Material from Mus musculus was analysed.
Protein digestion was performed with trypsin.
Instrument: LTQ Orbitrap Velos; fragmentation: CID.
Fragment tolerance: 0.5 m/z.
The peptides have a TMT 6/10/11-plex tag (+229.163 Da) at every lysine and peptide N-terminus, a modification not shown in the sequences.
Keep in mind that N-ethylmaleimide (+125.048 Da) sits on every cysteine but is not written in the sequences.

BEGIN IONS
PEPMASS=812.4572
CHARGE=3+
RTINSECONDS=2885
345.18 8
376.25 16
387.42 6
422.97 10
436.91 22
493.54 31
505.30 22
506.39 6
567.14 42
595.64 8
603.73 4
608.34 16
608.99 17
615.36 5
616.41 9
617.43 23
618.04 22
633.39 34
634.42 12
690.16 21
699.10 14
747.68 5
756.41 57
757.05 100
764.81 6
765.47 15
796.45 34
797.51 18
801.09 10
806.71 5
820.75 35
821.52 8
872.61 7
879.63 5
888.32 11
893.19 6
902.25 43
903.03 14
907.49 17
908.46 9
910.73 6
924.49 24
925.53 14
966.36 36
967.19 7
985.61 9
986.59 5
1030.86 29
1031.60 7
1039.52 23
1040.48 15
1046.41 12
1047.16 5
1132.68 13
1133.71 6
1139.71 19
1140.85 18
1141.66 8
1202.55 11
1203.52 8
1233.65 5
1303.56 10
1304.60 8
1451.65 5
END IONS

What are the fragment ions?
345.18 = b1 | 376.25 = y1 | 387.42 = b3^2 | 436.91 = b4^2 | 493.54 = b5^2 | 505.30 = y2 | 506.39 = y2 isotope | 567.14 = b6^2 | 608.34 = b7-H2O^2 | 615.36 = y3-H2O | 616.41 = y3-NH3 | 617.43 = b7^2 | 633.39 = y3 | 634.42 = y3 isotope | 699.10 = b8^2 | 756.41 = b9^2 | 796.45 = y4 | 797.51 = y4 isotope | 806.71 = precursor-H2O^3 | 820.75 = b10^2 | 872.61 = b4 | 893.19 = b11-H2O^2 | 902.25 = b11^2 | 907.49 = y5-NH3 | 908.46 = y5-NH3 isotope | 924.49 = y5 | 925.53 = y5 isotope | 966.36 = b12^2 | 985.61 = b5 | 986.59 = b5 isotope | 1030.86 = b13^2 | 1039.52 = y6 | 1040.48 = y6 isotope | 1046.41 = y13^2 | 1132.68 = b6 | 1133.71 = b6 isotope | 1202.55 = y7 | 1203.52 = y7 isotope | 1233.65 = b7 | 1303.56 = y8 | 1304.60 = y8 isotope

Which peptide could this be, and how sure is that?
1. DKAVLFTYDQYQEK, 99%

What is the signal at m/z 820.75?
Ion: b10^2. m/z: 820.75. Corresponds to the first 10 residues (DKAVLFTYDQ), charge 2+.

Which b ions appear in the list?
b1, b3, b4, b5, b6, b7, b8, b9, b10, b11, b12 and b13.

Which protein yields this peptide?
Adiponectin (Adipoq, Q60994), residues 182 to 195 (shared; other genes: 1).

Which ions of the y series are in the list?
y1, y2, y3, y4, y5, y6, y7, y8 and y13.